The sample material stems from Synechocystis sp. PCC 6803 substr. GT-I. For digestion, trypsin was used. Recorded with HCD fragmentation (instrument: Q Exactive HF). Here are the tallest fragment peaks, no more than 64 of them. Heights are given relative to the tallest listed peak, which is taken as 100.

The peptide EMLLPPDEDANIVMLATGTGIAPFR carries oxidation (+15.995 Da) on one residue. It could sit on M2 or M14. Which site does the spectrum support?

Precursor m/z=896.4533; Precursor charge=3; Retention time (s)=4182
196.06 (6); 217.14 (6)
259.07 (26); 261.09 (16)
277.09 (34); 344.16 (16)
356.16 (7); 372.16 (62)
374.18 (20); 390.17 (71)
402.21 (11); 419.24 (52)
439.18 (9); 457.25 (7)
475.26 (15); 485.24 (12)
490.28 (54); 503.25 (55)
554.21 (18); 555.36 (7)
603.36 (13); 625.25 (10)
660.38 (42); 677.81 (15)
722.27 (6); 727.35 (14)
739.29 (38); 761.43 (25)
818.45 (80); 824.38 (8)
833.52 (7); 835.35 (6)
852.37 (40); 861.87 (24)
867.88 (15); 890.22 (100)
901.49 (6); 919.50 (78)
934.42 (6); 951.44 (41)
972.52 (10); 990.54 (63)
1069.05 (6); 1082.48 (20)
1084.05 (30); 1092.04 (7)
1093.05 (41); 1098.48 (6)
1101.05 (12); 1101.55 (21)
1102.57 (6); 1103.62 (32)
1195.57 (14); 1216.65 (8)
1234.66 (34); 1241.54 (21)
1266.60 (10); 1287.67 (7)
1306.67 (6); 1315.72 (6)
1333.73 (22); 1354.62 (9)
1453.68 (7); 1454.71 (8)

M2 bears the modification, and the peptide is EM(+15.99)LLPPDEDANIVMLATGTGIAPFR. With the modification on M2 there is a fit to b3 at 390.17, b4 at 503.25 and y21^2 at 1093.05; with it on M14 there is not.

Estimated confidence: 99%
Peak assignments:
b2-18	259.07
b2	277.09
b3-18	372.16
b3	390.17
y3-17	402.21
y3	419.24
internal-PPDE	439.18
a4	475.26
b4-18	485.24
y4	490.28
b4	503.25
internal-PPDED	554.21
y5	603.36
internal-PPDEDA	625.25
y6	660.38
y7	761.43
y8	818.45
y9-18	901.49
y9	919.50
y10-18	972.52
y10	990.54
y21-18^2	1084.05
y21^2	1093.05
y11	1103.62
y12-18	1216.65
y12	1234.66
b11	1241.54
y13-18	1315.72
y13	1333.73
b12	1354.62
b13	1453.68